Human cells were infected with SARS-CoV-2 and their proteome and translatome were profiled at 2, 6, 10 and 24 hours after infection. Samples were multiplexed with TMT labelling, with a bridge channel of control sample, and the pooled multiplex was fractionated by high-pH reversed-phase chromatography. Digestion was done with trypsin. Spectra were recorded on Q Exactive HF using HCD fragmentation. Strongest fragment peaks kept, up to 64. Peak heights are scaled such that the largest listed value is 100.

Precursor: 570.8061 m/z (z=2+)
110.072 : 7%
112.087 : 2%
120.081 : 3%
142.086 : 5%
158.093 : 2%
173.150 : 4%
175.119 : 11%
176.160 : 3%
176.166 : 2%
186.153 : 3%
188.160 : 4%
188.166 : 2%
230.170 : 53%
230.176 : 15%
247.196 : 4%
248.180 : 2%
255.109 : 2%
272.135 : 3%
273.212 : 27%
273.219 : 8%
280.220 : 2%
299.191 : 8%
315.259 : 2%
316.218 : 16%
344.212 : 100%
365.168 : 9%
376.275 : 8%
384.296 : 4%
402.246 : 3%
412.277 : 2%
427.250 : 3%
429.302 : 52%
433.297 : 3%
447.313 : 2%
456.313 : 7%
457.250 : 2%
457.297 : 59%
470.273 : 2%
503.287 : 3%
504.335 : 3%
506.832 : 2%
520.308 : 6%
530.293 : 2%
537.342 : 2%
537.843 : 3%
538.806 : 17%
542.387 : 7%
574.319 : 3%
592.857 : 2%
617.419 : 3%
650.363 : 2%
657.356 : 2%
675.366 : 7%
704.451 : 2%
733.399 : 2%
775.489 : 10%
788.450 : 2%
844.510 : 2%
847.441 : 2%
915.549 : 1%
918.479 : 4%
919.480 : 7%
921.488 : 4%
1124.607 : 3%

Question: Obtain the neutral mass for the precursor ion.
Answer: 1139.598 Da, which is the difference m/z − 1.00728 multiplied by 2.

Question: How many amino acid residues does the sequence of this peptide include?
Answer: The peptide has 7 residues.

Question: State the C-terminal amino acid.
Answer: Arginine, symbol R.

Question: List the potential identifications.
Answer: (tmt)-NM(ox)FTINR (99%)

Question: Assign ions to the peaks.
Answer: 112.09: imm. R-NH3; 120.08: imm. F; 158.09: y1-NH3+; 175.12: y1+; 230.17: tag ion; 272.14: y2-NH3+; 316.22: a1+; 344.21: b1+; 402.25: y3+; 427.25: b2-CH4SO+; 538.81: prec-CH4SO++; 574.32: b3-CH4SO+; 650.36: y5+; 675.37: b4-CH4SO+; 733.40: y6-CH4SO+; 788.45: b5-CH4SO+

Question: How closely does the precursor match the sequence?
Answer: The theoretical m/z is 570.8053, which gives an error of +1.4 ppm.